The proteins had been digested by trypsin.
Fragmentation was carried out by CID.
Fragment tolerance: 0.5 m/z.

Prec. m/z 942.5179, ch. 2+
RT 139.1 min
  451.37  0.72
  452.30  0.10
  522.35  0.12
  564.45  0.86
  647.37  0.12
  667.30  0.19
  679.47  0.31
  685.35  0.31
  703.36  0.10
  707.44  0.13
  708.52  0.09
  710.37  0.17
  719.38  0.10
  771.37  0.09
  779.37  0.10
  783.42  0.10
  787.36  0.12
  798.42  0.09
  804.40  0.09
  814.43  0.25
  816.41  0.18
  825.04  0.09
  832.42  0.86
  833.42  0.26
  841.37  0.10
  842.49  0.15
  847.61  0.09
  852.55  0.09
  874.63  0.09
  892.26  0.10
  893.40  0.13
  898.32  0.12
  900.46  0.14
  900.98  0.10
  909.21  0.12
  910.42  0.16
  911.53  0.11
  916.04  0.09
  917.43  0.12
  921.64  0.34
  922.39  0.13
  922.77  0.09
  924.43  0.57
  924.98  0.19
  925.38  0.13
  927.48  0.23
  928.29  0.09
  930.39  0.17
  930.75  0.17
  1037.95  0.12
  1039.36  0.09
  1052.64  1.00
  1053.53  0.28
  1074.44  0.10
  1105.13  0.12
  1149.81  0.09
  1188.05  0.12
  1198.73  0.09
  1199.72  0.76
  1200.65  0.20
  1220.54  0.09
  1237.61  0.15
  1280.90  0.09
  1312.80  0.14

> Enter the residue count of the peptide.
A total of 13 residues.

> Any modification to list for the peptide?
Yes. Modification list: a TMTpro tag on K13.

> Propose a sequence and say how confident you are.
* EELEALFLPYDLK(+304.21) (prob. 0.99)

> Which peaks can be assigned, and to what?
451.37: y1
452.30: y1 M+1
564.45: y2
667.30: b6-H2O
679.47: y3
685.35: b6
814.43: b7-H2O
832.42: b7
833.42: b7 M+1
842.49: y4
927.48: b8-H2O
928.29: b8-H2O M+1
1052.64: y6
1053.53: y6 M+1
1199.72: y7
1200.65: y7 M+1
1312.80: y8

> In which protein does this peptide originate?
RNA cytidine acetyltransferase (NAT10, Q9H0A0), residues 811 to 823.

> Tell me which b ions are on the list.
b6 and b7.

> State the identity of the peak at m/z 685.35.
The m/z 685.35 peak is b6, meaning the first 6 residues (EELEAL), charge 1+.

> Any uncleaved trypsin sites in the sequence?
No site was missed.